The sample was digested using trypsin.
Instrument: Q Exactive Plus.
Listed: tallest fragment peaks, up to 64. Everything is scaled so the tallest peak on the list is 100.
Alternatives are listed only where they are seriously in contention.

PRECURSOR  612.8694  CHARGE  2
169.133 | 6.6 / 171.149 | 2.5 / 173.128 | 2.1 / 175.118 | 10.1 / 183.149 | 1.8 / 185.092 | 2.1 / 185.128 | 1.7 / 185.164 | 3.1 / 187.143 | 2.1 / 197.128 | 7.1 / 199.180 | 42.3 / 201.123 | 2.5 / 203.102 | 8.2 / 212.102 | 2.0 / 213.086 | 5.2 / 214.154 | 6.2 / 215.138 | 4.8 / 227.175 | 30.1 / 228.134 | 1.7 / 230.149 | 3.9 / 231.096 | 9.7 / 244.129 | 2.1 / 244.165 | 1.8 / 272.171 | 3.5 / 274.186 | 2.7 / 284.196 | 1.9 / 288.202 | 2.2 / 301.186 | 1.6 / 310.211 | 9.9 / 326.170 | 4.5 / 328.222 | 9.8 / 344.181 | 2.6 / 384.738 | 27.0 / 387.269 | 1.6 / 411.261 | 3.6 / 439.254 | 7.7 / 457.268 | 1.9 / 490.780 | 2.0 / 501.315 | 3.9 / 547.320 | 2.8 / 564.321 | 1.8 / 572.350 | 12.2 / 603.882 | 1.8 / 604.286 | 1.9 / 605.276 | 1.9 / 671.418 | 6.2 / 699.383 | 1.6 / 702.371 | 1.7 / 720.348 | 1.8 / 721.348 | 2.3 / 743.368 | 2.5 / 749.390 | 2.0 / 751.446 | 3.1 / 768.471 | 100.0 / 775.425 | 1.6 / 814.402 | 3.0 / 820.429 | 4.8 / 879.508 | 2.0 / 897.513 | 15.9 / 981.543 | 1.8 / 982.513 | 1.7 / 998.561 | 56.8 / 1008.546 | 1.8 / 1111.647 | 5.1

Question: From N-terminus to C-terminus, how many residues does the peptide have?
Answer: Peptide length = 11 residues.

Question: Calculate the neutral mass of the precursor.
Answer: Subtract 1.00728 from the m/z and multiply the result by 2: 1223.724 Da.

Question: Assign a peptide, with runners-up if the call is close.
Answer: ILTEPVANLVR
Estimated confidence: high

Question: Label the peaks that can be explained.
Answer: internal-PV-CO at 169.133, y1 at 175.118, internal-LT-CO at 187.143, internal-PV at 197.128, a2 at 199.180, internal-TE-CO at 203.102, internal-TE-H2O at 213.086, internal-LT at 215.138, b2 at 227.175, internal-NL at 228.134, internal-TE at 231.096, y2 at 274.186, b3-H2O at 310.211, internal-EPV at 326.170, b3 at 328.222, internal-LTE at 344.181, y7++ at 384.738, y3 at 387.269, b4-H2O at 439.254, b4 at 457.268, y9-H2O++ at 490.780, y4 at 501.315, y10-H2O++ at 547.320, y5 at 572.350, y6 at 671.418, y7-NH3 at 751.446, y7 at 768.471, y8-H2O at 879.508, y8 at 897.513, y9 at 998.561, y10 at 1111.647

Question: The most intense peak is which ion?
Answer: Assignment for m/z 768.471: y7, i.e. the last 7 residues (PVANLVR), charge 1+.

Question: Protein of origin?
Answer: ATP-dependent protease ATPase subunit HslU (PHATR_41790, B5Y4Z9), residues 347 to 357.

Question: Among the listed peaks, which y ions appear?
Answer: y1, y2, y3, y4, y5, y6, y7, y8, y9 and y10.

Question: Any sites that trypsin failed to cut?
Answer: There are none.